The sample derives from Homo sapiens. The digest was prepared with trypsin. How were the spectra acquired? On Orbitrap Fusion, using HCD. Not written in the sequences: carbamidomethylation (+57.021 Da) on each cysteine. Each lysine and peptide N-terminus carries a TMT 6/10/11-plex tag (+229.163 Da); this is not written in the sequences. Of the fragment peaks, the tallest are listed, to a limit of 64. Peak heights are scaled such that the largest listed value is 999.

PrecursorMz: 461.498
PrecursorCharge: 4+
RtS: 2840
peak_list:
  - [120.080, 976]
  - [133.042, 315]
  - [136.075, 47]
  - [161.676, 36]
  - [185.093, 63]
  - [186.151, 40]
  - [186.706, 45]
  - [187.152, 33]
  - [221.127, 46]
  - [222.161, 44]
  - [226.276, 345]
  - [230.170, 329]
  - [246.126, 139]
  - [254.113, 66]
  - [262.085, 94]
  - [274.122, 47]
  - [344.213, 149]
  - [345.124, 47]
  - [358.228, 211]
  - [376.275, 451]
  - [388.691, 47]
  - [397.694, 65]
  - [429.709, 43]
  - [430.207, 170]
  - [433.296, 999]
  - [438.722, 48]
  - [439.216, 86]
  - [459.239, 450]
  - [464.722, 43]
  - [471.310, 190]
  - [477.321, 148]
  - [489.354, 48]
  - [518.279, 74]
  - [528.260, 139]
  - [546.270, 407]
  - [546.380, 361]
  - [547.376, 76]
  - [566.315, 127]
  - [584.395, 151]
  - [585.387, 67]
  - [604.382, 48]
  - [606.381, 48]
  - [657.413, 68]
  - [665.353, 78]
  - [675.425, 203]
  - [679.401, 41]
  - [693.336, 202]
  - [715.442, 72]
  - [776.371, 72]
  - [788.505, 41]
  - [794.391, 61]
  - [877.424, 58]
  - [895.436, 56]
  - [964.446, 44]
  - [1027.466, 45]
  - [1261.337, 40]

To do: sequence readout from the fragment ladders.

Neutral mass 1841.963 Da (precursor m/z 461.498, 4+).

y fragments, read from the C-terminus, starting with one water and one proton (19.018):
y1 376.275: +357.257 = K(+229.16)
y2 433.296: +57.021 = G
y3 546.380: +113.084 = L/I
y4 675.425: +129.045 = E
y5 788.505: +113.080 = L/I
Subtract the last y ion from the whole peptide (MH+): 1054.47 = an unread stretch

b ladder (N-terminus first), start = proton (1.007):
b1 344.213: +343.206 = N with the terminal +229.16
b2 459.239: +115.026 = D
b3 546.270: +87.031 = S
b4 693.336: +147.066 = F
b5 794.391: +101.055 = T
b6 895.436: +101.045 = T

Joining the ladders at b 895.436 and y 788.505: 160.04 = C(+57.02)

Calculated mass 1841.960 Da; matched peptide NDSFTTCIELGK. The steps do not tell L from I, so the letters chosen there are not shown by the ladders.

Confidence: confident, 99%
Fragment annotation:
- imm(F), 120.080
- imm(C(cam)), 133.042
- whole tag, 230.170
- CI-CO internal, 246.126
- TC internal, 262.085
- CI internal, 274.122
- b1, 344.213
- y1, 376.275
- y2, 433.296
- b2, 459.239
- a3, 518.279
- b3-H2O, 528.260
- b3, 546.270
- y3, 546.380
- y4-H2O, 657.413
- y4, 675.425
- b4, 693.336
- b5-H2O, 776.371
- y5, 788.505
- b5, 794.391
- b6-H2O, 877.424
- b6, 895.436